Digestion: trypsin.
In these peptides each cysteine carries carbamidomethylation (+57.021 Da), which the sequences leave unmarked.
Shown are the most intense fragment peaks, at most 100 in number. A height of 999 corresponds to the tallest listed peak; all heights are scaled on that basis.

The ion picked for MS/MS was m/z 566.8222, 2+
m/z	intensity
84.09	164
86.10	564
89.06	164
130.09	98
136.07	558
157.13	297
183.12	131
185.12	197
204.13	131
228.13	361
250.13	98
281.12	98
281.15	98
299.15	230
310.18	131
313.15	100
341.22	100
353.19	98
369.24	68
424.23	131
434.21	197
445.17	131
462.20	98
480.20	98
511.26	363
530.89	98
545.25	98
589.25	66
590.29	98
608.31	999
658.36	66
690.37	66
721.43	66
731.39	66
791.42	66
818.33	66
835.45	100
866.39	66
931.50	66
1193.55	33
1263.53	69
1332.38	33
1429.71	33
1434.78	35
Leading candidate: ALLNIPSNYK (99%)
Molecular formula: C52H85N13O15
Calculated mass: 1131.6288 Da
Intensity explained: 52%
Backbone bonds with an ion: 6 of 9
Order not fixed by the main ion series: A1-L2, N4-I5, Y9-K10
Fragment ions:
y5	608.31
imm(L/I)	86.10
y4	511.26
internal LN	228.13
a2	157.13
b2	185.12
y2	310.18
y3	424.23
internal LLN	341.22
y7	835.45
y1-NH3	130.09
internal PSNY	462.20
y5-H2O	590.29
y8-NH3	931.50